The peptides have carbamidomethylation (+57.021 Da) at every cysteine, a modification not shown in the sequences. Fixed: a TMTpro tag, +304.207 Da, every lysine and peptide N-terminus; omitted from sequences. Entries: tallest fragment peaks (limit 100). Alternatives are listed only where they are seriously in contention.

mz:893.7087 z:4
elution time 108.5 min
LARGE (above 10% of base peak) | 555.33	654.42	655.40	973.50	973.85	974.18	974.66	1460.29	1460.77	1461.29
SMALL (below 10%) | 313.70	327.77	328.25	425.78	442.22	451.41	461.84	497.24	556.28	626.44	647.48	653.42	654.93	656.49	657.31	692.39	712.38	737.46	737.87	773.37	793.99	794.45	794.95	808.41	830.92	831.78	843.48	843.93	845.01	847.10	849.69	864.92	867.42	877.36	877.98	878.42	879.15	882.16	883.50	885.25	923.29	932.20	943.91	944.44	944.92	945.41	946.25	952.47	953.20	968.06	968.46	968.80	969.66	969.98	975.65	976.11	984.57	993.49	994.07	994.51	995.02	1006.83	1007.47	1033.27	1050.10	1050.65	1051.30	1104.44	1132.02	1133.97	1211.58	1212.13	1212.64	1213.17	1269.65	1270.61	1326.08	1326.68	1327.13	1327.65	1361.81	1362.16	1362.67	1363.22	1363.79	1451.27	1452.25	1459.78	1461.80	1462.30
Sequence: HLVPVANDCYIVLLDQDTNLM[+15.9949]HSIWER, 98%
Modified residues: oxidation on M21; Chemical formula: C152[13C]7H248N40[15N]2O47S2; Theoretical neutral mass: 3570.7924 Da; Cleavages seen: 9 of 26; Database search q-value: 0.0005; Neutral mass: 3570.806 Da
Peak annotations:
y7 974.66
y12²⁺ 773.37
y15²⁺ 943.91
y16²⁺ 993.49
y17²⁺ 1050.10
y21²⁺ 1326.08
y24²⁺ 1459.78
y24³⁺ 973.85
b1 442.22
b2 555.33
b3 654.42
b3²⁺ 327.77
b11²⁺ 793.99
b12²⁺ 843.48
a3 626.44
b2 isotope 556.28
y7 isotope 975.65

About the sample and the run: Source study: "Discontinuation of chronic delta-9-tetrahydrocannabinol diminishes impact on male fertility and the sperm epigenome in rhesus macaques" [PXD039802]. Species: Macaca mulatta. Sample conditions: run type: fraction series; material: seminal fluid; mixed conditions: pre-THC, moderate THC, heavy THC and post-discontinuation samples plus pooled reference. Digestion was done with trypsin. Instrument used: Orbitrap Fusion. Fragment m/z values are accurate only to about 0.5.